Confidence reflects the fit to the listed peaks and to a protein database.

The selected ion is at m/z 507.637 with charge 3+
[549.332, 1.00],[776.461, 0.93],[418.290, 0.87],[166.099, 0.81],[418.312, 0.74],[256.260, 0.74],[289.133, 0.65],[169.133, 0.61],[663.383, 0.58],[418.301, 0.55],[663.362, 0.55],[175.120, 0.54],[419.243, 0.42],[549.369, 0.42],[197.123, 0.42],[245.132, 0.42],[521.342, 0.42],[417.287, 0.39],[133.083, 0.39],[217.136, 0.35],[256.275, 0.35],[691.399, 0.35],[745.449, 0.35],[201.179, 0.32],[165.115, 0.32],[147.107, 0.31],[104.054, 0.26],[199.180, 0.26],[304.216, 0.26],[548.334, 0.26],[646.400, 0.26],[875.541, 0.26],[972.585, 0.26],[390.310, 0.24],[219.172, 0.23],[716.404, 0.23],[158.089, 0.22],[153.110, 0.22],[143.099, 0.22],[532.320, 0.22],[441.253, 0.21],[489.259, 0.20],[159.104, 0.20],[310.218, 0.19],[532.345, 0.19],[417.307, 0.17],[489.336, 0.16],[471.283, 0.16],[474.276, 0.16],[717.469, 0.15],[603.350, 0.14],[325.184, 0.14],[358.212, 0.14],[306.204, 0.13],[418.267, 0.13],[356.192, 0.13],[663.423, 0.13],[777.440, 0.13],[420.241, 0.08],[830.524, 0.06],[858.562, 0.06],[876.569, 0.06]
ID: (+304.21)-LMPVIMIIMR, probability 0.99
Bonds covered: 8 of 9
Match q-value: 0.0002
Order taken from the database: I8-M9
Fragment ions: 175.120 -> y_1 | 419.243 -> y_3 | 532.320 -> y_4 | 663.362 -> y_5 | 776.461 -> y_6 | 972.585 -> y_8 | 418.301 -> b_1 | 549.332 -> b_2 | 646.400 -> b_3 | 745.449 -> b_4 | 158.089 -> y_1-NH3 | 289.133 -> y_2-NH3 | 521.342 -> a_2 | 717.469 -> a_4 | 441.253 -> internal-MPVI | 489.259 -> internal-MIIM | 104.054 -> immonium M

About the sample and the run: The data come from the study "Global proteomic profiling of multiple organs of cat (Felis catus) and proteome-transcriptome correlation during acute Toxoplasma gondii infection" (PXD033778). Taxon: Felis catus. Protease used: trypsin. Instrument | TripleTOF 5600.